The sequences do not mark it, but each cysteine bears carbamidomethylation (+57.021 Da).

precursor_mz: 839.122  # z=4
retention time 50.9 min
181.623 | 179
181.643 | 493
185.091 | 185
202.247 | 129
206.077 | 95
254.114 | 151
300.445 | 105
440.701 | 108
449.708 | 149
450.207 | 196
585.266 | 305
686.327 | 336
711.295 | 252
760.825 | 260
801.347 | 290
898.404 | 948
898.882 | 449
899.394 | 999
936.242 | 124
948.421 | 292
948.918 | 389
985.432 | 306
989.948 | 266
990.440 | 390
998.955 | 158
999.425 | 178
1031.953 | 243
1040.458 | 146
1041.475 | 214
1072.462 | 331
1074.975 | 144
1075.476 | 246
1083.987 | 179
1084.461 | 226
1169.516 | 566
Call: NQSDHSNWDSIHVFEVTTSPSSPDSFNYR
Confidence in the match: 90%
Mods: none | Molecular formula: C145H205N41O52 | Calculated mass: 3352.4657 Da | Backbone bonds with an ion: 11 of 28 | Source protein: F-actin-capping protein subunit beta (CAP2, P13517) | Observed mass: 3352.459 Da
Ions assigned: 686.327 y5; 801.347 y6; 898.404 y7; 449.708 y7 2+; 985.432 y8; 1072.462 y9; 1169.516 y10; 585.266 y10 2+; 711.295 b12 2+; 760.825 b13 2+; 898.882 b15 2+; 948.421 b16 2+; 998.955 b17 2+; 440.701 y7-H2O 2+; 989.948 b17-H2O 2+; 990.440 b17-NH3 2+; 1040.458 b18-H2O 2+; 1083.987 b19-H2O 2+; 1084.461 b19-NH3 2+; 185.091 internal SP; 948.918 b16 2+ M+1

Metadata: In terms of species, the sample is from Saccharomyces cerevisiae. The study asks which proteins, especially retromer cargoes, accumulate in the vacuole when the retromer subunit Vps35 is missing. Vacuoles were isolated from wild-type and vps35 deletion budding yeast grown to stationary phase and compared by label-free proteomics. The sample: strain: BY4741; material: isolated vacuoles; genotype: vps35 deletion; time: stationary phase. Protease for the digest: trypsin. Which instrument and fragmentation? Orbitrap Eclipse and HCD.